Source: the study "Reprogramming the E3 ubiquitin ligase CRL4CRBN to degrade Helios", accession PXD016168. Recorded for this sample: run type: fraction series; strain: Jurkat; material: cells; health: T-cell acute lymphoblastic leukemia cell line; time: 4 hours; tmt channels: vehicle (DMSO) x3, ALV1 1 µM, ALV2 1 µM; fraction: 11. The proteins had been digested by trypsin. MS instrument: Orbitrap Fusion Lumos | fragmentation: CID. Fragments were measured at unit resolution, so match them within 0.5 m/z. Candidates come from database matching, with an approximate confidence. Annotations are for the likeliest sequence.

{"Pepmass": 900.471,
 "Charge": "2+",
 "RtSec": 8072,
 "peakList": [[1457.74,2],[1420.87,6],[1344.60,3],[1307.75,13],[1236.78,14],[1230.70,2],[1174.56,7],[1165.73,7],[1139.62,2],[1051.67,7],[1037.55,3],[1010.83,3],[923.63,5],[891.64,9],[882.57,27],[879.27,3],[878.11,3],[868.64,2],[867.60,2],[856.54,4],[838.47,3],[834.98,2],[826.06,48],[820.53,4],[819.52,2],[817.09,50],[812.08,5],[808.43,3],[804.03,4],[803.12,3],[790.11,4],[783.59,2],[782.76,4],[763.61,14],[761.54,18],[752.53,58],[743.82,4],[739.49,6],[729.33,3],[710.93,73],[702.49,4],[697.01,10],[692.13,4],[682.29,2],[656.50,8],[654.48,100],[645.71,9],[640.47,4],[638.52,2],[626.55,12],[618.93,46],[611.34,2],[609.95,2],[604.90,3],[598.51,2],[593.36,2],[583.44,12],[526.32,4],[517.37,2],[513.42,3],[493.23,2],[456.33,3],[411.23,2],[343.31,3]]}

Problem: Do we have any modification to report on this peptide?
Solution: Yes, record a TMT 6/10/11-plex tag on the N-terminus and carbamidomethylation on C6.

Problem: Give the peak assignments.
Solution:
y4	493.23
y9	1037.55
y10	1174.56
y12	1344.60
y13	1457.74
b1	343.31
b2	456.33
b3	513.42
b4	626.55
b5	763.61
b6	923.63
b7	1051.67
b8	1165.73
b8++	583.44
b9	1236.78
b9++	618.93
b10	1307.75
b10++	654.48
b11	1420.87
b11++	710.93
b12++	761.54
b13++	826.06
b12-H2O++	752.53
b13-H2O++	817.09
a4	598.51
precursor-H2O++	891.64

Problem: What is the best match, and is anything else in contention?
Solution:
#1 [+229.1629]-LLGIHC[+57.0215]QNAALTEM [0.99]

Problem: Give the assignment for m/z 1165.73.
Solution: m/z 1165.73 is due to b8, that is, the first 8 residues (LLGIHCQN), charge 1+.

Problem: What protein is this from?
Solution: Rap1 GTPase-GDP dissociation stimulator 1 (RAP1GDS1, P52306), residues 188 to 201.

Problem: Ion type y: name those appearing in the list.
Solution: y4, y9, y10, y12 and y13.

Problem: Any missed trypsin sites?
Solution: No, none.